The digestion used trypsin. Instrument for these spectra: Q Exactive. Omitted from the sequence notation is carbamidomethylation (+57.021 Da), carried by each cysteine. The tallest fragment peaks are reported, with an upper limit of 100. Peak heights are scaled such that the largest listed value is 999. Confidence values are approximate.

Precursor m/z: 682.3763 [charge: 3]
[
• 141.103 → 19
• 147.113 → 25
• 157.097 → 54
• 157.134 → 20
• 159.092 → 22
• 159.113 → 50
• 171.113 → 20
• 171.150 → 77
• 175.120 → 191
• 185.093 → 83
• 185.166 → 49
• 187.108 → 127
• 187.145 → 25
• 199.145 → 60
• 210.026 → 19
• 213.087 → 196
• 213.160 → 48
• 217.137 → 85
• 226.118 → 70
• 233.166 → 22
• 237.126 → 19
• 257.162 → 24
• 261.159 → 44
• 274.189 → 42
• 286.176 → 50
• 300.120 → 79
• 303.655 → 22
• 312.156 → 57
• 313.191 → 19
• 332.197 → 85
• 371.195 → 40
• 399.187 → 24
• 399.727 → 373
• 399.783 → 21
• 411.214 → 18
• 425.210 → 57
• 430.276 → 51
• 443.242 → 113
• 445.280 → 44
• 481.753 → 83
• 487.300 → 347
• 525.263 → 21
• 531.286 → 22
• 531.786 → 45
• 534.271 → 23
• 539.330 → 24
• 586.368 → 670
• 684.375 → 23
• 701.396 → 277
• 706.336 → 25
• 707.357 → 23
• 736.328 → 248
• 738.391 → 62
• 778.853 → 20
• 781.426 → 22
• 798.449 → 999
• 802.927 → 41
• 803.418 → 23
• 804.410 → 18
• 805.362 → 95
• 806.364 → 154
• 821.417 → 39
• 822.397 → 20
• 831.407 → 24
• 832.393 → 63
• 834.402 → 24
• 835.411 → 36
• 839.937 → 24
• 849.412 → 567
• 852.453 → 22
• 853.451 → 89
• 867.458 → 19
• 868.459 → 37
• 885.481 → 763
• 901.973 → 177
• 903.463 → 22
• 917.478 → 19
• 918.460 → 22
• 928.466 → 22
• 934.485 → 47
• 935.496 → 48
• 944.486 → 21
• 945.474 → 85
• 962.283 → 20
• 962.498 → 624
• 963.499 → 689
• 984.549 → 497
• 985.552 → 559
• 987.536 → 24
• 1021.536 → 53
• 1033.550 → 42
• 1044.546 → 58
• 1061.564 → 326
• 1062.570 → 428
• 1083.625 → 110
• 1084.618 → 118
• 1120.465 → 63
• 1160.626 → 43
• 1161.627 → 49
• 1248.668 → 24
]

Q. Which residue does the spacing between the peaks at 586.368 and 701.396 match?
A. Peak-to-peak difference 115.028; matches aspartate (D), residue mass 115.027.

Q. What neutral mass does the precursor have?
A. From (m/z − 1.00728) × 3 we get 2044.107 Da.

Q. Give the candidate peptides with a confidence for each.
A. KQNYSDLLVVSPDVGGVVR (confident)

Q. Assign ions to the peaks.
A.
mz,ion
175.120,y1
274.189,y2
430.276,y4
487.300,y5
586.368,y6
701.396,y7
798.449,y8
399.727,y8(2+)
885.481,y9
443.242,y9(2+)
984.549,y10
1083.625,y11
257.162,b2
534.271,b4
736.328,b6
849.412,b7
425.210,b7(2+)
962.498,b8
481.753,b8(2+)
1061.564,b9
531.286,b9(2+)
1160.626,b10
684.375,y7-NH3
781.426,y8-NH3
868.459,y9-NH3
831.407,b7-H2O
832.393,b7-NH3
944.486,b8-H2O
945.474,b8-NH3
1044.546,b9-NH3
821.417,a7
157.097,internal VG
159.113,internal VS-CO
171.150,internal VV-CO
185.093,internal SP
185.166,internal LV-CO
187.108,internal VS
199.145,internal VV
213.087,internal PD
213.160,internal LV
286.176,internal VVS
300.120,internal SPD
312.156,internal PDV
313.191,internal VGGV
399.187,internal VSPD
963.499,b8+i
985.552,y10+i
1062.570,b9+i
1161.627,b10+i

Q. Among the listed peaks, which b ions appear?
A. b2, b4, b6, b7, b8, b9 and b10.

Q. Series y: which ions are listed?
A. y1, y2, y4, y5, y6, y7, y8, y9, y10 and y11.